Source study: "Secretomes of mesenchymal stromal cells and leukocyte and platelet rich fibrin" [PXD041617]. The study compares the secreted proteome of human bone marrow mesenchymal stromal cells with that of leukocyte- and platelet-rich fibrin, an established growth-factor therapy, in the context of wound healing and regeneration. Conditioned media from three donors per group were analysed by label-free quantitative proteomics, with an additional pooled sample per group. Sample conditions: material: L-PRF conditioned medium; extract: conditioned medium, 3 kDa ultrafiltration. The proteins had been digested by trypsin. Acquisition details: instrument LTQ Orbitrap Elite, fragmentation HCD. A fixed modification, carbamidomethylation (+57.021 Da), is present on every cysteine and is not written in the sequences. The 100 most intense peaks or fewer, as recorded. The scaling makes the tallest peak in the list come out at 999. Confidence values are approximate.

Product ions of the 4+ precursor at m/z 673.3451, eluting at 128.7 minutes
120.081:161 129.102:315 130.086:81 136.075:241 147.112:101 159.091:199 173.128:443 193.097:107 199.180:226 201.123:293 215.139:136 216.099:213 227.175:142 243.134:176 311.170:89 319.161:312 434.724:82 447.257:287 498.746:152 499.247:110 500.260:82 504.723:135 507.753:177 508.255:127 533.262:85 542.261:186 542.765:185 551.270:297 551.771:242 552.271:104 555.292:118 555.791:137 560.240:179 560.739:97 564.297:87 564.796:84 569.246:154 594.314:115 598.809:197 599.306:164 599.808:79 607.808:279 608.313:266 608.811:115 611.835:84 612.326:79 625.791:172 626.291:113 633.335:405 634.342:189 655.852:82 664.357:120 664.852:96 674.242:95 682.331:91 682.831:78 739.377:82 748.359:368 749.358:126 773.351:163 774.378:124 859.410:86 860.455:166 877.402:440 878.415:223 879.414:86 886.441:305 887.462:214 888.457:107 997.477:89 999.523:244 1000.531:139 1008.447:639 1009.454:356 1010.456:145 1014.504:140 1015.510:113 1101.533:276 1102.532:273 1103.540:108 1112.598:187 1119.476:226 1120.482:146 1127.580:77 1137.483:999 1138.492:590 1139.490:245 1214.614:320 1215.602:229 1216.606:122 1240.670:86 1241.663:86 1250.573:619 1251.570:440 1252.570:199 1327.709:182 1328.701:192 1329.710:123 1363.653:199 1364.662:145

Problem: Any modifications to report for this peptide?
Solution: None.

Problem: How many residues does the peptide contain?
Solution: Peptide length = 23 residues.

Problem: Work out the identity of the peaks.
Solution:
129.102 y1-H2O
130.086 y1-NH3
147.112 y1
159.091 imm W
173.128 a2
199.180 internal LL-CO
201.123 b2
215.139 internal LT
216.099 internal SQ
227.175 internal LL
243.134 internal EL
311.170 b3-H2O
319.161 y3
447.257 y4
504.723 y8 2+
560.240 y9-H2O 2+
560.739 y9-H2O 2+ isotope
569.246 y9 2+
598.809 b11-H2O 2+
599.306 b11-H2O 2+ isotope
599.808 b11-H2O 2+ 2nd isotope
607.808 b11 2+
608.313 b11 2+ isotope
608.811 b11 2+ 2nd isotope
625.791 y10 2+
626.291 y10 2+ isotope
633.335 y5
634.342 y5 isotope
655.852 b12-NH3 2+
664.357 b12 2+
664.852 b12 2+ isotope
682.331 y11 2+
682.831 y11 2+ isotope
748.359 y6
749.358 y6 isotope
877.402 y7
887.462 b8
1008.447 y8
1009.454 y8 isotope
1010.456 y8 2nd isotope
1119.476 y9-H2O
1120.482 y9-H2O isotope
1137.483 y9
1138.492 y9 isotope
1139.490 y9 2nd isotope
1214.614 b11
1250.573 y10
1251.570 y10 isotope
1252.570 y10 2nd isotope
1327.709 b12
1328.701 b12 isotope
1329.710 b12 2nd isotope
1363.653 y11
1364.662 y11 isotope

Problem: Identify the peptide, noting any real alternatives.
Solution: ISQLTRMGPTELLIEMEDWKGDK (0.99)

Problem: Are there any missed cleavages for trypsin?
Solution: 2; cleavage was missed after R6 and K20.